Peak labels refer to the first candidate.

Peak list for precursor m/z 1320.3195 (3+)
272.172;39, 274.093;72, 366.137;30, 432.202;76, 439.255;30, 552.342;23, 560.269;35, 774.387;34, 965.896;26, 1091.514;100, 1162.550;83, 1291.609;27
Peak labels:
* 272.172 = y2
* 432.202 = y3
* 774.387 = y6
* 1091.514 = y9
* 1162.550 = y10
* 439.255 = b4
* 552.342 = b5
Best hit: IDLPLPIVASNLMIEFADFYENYQASTETLQC[+57.0215]PR
Est. probability: 0.60

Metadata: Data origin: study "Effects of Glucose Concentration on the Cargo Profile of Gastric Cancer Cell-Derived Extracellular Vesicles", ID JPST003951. The sample was obtained from Mus musculus. Sample details: strain: GAN-KP gastric cancer cells; material: extracellular vesicles from conditioned medium. Digested with trypsin. Data were collected on Q Exactive.